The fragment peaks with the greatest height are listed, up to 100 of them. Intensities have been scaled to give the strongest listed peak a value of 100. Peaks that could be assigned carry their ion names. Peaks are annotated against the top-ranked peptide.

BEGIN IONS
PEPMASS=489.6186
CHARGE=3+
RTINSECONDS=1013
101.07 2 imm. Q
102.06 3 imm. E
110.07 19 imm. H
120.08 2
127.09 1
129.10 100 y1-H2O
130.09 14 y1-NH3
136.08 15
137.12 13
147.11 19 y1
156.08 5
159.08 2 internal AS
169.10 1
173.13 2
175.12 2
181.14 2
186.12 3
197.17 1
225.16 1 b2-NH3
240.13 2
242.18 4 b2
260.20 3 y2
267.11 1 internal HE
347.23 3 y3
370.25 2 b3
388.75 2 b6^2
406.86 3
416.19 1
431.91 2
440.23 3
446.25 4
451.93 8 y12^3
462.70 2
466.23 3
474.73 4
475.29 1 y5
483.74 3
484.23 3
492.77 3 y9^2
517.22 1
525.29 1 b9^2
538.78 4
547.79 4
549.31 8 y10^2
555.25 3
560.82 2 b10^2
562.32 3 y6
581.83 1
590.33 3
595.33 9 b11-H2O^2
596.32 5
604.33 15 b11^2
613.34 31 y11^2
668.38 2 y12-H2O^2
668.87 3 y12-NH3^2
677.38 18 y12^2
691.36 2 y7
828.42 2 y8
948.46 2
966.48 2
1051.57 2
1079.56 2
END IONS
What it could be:
  IKQIRHESGASIK (firm)
PTMs: none
Molecular formula: C63H111N21O19
Monoisotopic mass: 1465.8365 Da
Share of listed intensity explained: 73%
Backbone bonds with an ion: 12 of 12
Protein's organism: Homo sapiens

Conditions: The sample derives from Homo sapiens. The peptides come from proteins digested with trypsin. The experiment used HCD for fragmentation.